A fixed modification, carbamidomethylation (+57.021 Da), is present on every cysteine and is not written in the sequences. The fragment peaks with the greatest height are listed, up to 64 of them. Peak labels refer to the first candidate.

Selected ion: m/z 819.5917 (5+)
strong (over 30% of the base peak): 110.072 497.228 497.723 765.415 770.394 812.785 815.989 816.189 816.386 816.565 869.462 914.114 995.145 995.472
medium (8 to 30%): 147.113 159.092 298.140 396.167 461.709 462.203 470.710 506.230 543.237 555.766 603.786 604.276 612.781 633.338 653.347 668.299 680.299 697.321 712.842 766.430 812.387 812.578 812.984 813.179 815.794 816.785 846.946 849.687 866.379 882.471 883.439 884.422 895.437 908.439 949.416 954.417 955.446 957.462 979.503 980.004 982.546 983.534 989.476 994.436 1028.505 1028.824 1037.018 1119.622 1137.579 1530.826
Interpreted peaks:
147.11	y1 +K
633.34	y5
770.39	y6 +H
869.46	y7 +V
982.55	y8 +L
765.42	y13^2
846.95	y14^2 +Y
882.47	y15^2 +A
979.50	y17^2 +GH
653.35	y17^3
1037.02	y18^2 +D
914.11	y25^3
995.15	y27^3 +NE
697.32	b5
470.71	b7^2 +WG
506.23	b8^2 +A
555.77	b9^2 +V
612.78	b10^2 +N
954.42	b26^3
1028.51	y18-NH3^2
396.17	b3-NH3
543.24	b4-NH3
680.30	b5-NH3
866.38	b6-NH3
461.71	b7-H2O^2
462.20	b7-NH3^2
994.44	b8-NH3
497.23	b8-H2O^2
497.72	b8-NH3^2
603.79	b10-H2O^2
604.28	b10-NH3^2
668.30	b11-H2O^2
815.79	prec-H2O^5
815.99	prec-NH3^5
298.14	internal-PAE
110.07	immonium H
159.09	immonium W
816.19	prec-NH3^5+i
816.39	prec-NH3^5+2i
980.00	y17^2+i
995.47	y27^3+i
Hits: {"QFHFHWGAVNEGGSEHTVDGHAYPAELHLVHWNSVK selected as M+1": "very likely"}
Modified residues: none
Chemical formula: C187H258N54O52
Theoretical neutral mass: 4091.9204 Da
Explained intensity: 74%
From protein: Carbonic anhydrase 5A, mitochondrial (CA5A, P35218)
Protein positions: 128-163
Taxon: Homo sapiens
Order not shown by the fragments: Q1-H5, W6-G7, G12-V18, G20-H21, P24-E26, L27-H28, W32-V35

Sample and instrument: The sample analysed here came from Homo sapiens. The protease here was trypsin. Peptide fragmentation: HCD.